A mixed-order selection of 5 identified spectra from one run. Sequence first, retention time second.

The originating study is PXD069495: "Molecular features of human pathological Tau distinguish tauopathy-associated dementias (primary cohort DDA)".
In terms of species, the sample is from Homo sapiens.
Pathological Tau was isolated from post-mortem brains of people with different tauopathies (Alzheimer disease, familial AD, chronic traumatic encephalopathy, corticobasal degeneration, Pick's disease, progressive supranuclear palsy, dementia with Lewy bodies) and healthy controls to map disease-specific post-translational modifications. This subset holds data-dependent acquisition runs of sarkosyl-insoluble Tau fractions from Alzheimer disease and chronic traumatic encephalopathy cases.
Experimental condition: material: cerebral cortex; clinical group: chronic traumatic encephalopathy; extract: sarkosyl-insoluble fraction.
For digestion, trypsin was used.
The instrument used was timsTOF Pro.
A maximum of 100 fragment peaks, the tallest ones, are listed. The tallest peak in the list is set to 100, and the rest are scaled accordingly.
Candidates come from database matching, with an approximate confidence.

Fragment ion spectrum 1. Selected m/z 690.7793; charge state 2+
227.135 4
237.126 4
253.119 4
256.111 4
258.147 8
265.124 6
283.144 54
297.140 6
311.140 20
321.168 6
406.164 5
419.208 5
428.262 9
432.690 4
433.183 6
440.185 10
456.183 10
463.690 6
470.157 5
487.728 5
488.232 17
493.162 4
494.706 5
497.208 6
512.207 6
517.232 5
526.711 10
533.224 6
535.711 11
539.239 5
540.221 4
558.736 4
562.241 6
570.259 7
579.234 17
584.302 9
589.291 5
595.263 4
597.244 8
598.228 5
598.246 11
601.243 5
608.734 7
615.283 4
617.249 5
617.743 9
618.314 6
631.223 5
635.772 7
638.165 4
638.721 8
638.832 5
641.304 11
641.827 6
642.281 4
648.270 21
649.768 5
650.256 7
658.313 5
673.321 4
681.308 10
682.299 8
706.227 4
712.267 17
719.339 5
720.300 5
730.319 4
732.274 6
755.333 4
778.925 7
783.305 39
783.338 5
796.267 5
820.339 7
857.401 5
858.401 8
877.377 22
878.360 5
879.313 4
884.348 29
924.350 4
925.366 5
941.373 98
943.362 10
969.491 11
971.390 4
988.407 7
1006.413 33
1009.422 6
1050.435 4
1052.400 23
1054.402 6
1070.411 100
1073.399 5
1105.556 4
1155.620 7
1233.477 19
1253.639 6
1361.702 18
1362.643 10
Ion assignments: y9 = 1070.411; y8 = 941.373; a2 = 283.144; y6 = 783.305; y9-CH4SO = 1006.413; y7 = 884.348; y9-H2O = 1052.400; y8-CH4SO = 877.377; y5-CH4SO = 648.270; b2 = 311.140; y10 = 1233.477; y4-H2O = 579.234; y5 = 712.267; b5 = 598.246; y9++ = 535.711; y9-H2O++ = 526.711; b3 = 440.185; y4 = 597.244; y10-NH3++ = 608.734; a5 = 570.259; b4 = 497.208; y10++ = 617.249; y8-NH3 = 924.350
Proposed sequence: FYEGTADEM(ox)C(pam)K
Match confidence: almost certain
Eluted at 22.9 min

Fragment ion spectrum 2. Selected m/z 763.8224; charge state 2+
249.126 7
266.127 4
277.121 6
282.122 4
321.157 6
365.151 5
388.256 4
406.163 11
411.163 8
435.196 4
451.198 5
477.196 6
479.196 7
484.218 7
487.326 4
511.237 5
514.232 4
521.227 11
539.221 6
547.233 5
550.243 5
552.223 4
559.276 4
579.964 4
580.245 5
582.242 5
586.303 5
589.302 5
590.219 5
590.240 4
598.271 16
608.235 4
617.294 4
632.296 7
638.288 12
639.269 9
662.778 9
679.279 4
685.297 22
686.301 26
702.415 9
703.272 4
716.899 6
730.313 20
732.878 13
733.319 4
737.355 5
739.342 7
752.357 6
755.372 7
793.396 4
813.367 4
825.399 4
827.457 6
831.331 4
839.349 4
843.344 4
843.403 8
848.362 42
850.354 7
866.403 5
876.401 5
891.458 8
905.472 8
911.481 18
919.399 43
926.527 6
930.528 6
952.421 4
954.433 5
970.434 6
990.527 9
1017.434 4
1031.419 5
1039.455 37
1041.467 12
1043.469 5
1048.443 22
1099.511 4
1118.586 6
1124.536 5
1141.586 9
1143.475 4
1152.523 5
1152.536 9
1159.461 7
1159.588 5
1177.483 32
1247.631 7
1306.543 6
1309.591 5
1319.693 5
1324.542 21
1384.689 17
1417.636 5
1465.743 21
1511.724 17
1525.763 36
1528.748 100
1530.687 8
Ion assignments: y7 = 919.399; y6 = 848.362; y9 = 1177.483; y5 = 685.297; y8 = 1048.443; y10 = 1324.542; y4 = 598.271; FEE internal = 406.163; y10++ = 662.778; y3 = 484.218; b4 = 479.196; y9-H2O = 1159.461; y10-H2O = 1306.543; FEEA internal = 477.196; y2 = 321.157; y8-NH3 = 1031.419; b5-H2O = 590.219; y9-H2O++ = 580.245; y7-H2O++ = 451.198; b6 = 679.279; y6-NH3 = 831.331; b5 = 608.235
Proposed sequence: AMFEEAYSNYC(pam)K
Match confidence: almost certain
Eluted at 49.6 min

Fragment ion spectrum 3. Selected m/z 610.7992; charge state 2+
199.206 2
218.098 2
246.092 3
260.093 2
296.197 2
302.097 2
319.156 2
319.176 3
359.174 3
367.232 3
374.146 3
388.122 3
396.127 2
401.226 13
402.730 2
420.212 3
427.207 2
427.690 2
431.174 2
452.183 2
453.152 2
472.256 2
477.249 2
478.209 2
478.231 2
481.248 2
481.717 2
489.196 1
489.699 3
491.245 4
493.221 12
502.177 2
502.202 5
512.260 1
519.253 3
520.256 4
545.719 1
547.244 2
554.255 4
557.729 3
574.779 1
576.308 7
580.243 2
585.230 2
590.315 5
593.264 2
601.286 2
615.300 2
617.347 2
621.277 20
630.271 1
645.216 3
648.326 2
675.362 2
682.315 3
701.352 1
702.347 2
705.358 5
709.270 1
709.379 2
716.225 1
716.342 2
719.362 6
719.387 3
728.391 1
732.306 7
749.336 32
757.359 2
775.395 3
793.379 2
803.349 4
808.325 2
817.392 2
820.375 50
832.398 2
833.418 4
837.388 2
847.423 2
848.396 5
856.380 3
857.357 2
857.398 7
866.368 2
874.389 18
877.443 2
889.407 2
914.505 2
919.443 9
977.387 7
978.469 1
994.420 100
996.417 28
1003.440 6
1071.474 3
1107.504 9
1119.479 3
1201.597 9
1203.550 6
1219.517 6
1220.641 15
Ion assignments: y8 = 994.420; y7 = 820.375; y6 = 749.336; y5 = 621.277; b3 = 401.226; y4 = 493.221; y9 = 1107.504; y8-NH3 = 977.387; y6-NH3 = 732.306; y9++ = 554.255; y7-NH3 = 803.349; C(pam)A internal = 246.092; y3 = 319.176; IC(pam)A internal = 359.174; C(pam)AQ internal = 374.146; C(pam)A-CO internal = 218.098; b4 = 472.256; QQC(pam) internal = 431.174; y8-NH3++ = 489.196
Proposed sequence: IIC(pam)AQQC(pam)SGR
Match confidence: almost certain
Eluted at 15.8 min

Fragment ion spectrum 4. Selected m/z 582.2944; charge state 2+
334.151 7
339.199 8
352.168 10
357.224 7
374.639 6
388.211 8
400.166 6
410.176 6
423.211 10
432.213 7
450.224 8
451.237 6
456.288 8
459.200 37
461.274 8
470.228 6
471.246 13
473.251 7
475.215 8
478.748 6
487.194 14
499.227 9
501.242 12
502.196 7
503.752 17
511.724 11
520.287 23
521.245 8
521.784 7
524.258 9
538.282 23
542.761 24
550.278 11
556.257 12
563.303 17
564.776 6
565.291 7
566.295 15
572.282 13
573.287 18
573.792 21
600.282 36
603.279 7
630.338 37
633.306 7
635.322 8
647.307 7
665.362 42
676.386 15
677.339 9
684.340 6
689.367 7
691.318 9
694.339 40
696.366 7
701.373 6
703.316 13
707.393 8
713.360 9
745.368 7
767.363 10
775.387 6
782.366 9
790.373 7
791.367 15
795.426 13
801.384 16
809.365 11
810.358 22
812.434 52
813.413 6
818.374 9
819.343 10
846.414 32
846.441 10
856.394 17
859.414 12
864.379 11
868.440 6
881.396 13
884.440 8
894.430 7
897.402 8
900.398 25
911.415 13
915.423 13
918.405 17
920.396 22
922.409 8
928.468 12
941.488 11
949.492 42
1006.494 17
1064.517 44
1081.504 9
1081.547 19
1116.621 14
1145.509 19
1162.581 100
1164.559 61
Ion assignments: y7 = 812.434; y9 = 1064.517; y6 = 665.362; y8 = 949.492; b8-H2O = 900.398; precursor-NH3++ = 573.792; precursor-H2O++ = 573.287; b8 = 918.405; b6 = 703.316; b5 = 556.257; b3 = 352.168; b4 = 499.227; y9-NH3++ = 524.258; y4 = 461.274; b3-H2O = 334.151
Proposed sequence: VDHFGFNTVK
Match confidence: almost certain
Eluted at 34.3 min

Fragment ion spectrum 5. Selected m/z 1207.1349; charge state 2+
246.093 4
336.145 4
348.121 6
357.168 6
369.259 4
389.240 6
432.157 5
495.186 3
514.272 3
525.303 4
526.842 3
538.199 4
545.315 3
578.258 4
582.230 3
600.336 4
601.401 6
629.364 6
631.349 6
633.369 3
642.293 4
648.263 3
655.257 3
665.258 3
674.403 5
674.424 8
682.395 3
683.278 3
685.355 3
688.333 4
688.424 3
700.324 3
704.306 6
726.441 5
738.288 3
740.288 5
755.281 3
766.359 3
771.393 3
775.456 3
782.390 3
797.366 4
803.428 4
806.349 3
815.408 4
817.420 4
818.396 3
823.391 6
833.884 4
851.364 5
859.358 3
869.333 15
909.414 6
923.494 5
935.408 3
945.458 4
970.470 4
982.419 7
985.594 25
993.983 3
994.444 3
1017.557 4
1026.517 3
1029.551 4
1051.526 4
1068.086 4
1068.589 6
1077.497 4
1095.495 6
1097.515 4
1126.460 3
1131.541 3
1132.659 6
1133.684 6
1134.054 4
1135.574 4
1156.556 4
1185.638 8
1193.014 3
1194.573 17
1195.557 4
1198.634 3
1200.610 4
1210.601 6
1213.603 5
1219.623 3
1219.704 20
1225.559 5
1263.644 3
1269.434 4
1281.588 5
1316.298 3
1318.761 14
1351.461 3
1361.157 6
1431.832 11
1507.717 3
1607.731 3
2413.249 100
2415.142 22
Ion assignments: precursor = 2413.249; y9 = 985.594; y11 = 1219.704; b11 = 1194.573; b8 = 869.333; y12 = 1318.761; y13 = 1431.832; b9 = 982.419; y5 = 601.401; y20++ isotope = 1068.589; MTD internal = 348.121; b10 = 1095.495; y3 = 389.240; y10 = 1132.659; b7 = 740.288; b12 = 1281.588; b10-H2O = 1077.497; y19++ = 1017.557; y20++ = 1068.086; b4 = 495.186; y6 = 688.424; b6 = 683.278; b6-H2O = 665.258; b5 = 582.230; b14-H2O = 1507.717; precursor-NH3++ = 1198.634; y7 = 775.456
Proposed sequence: FMTDSTGEILVSFPLSSIVEIK
Match confidence: almost certain
Eluted at 101.9 min